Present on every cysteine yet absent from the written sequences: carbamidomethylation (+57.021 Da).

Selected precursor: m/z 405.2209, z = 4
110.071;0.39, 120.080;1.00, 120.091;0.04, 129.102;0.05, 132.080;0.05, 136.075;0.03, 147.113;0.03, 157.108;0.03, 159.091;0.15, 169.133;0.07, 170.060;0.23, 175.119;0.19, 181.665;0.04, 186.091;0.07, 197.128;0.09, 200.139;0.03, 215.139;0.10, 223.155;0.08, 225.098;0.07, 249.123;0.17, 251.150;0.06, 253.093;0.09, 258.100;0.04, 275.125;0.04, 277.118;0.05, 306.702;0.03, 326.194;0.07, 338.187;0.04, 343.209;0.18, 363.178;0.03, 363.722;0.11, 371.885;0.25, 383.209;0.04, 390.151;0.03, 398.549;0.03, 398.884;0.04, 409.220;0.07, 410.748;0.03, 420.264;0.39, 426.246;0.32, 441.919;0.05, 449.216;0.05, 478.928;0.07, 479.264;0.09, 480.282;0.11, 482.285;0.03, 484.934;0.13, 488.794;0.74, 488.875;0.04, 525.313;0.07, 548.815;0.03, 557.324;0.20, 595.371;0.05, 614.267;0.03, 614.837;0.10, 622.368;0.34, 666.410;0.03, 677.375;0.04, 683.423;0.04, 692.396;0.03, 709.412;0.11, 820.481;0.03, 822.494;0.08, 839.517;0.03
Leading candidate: FELDHHINLRPAR (near certain, 99%)
Modifications: none
Chemical formula: C72H112N24O19
Theoretical neutral mass: 1616.8536 Da
Matched intensity: 63%
Bonds covered: 9 of 12
Source protein: 3-isopropylmalate dehydrogenase (leuB, P9WKK9)
Location: 88-100
Organism: Mycobacterium tuberculosis
Interpreted peaks:
110.071 → imm. H
120.080 → imm. F
157.108 → y1-H2O
175.119 → y1
223.155 → int(HI-CO)
225.098 → int(DH-CO)
249.123 → a2
251.150 → int(HI)
253.093 → int(DH)
275.125 → int(HH)
277.118 → b2
306.702 → y5 2+
343.209 → y3
363.722 → y6 2+
371.885 → y9 3+
390.151 → int(DHH)
420.264 → y7 2+
480.282 → y8-NH3 2+
482.285 → y4-NH3
488.794 → y8 2+
548.815 → y9-NH3 2+
557.324 → y9 2+
595.371 → y5-NH3
614.837 → y10 2+
709.412 → y6-NH3
822.494 → y7-NH3
839.517 → y7

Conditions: Species of origin: Mycobacterium tuberculosis H37Rv. Protein cleavage by trypsin. The peptides were measured on Orbitrap Eclipse.